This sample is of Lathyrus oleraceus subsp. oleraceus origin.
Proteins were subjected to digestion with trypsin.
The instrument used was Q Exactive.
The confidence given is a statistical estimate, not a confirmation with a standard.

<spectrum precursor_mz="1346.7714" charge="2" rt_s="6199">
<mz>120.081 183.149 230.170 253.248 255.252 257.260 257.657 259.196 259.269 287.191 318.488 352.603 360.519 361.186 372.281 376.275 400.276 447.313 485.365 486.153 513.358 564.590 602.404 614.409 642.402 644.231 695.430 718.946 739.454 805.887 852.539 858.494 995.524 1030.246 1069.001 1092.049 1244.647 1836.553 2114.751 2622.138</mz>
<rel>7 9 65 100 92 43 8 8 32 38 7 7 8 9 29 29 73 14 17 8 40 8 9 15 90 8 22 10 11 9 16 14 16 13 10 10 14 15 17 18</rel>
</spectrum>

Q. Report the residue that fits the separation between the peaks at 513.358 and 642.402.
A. With a residue mass of 129.043, glutamate (E) matches the gap of 129.044.

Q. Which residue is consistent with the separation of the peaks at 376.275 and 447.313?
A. The gap equals 71.038 and corresponds to alanine (A), which has a residue mass of 71.037.

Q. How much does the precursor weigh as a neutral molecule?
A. The calculation (m/z − 1.00728) × 2 returns 2691.528 Da.

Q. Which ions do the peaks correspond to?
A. 376.275 is y1 +K(tmt), 447.313 is y2 +A, 695.430 is y4 +FT, 287.191 is b1 +(tmt)-G, 400.276 is b2 +L, 513.358 is b3 +I, 642.402 is b4 +E, 739.454 is b5 +P, 852.539 is b6 +I, 259.196 is a1, 372.281 is a2, 485.365 is a3, 614.409 is a4, 361.186 is int(FVN), 120.081 is imm. F, 230.170 is tag ion

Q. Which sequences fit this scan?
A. (tmt)-GLIEPISSVFVNLVNADFTAK(tmt)
Assignment confidence: 0.99

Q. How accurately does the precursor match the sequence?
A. m/z calculated: 1346.7699. Resulting error: +1.1 ppm.

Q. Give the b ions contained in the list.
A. b1, b2, b3, b4, b5 and b6.

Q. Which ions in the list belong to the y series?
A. y1, y2 and y4.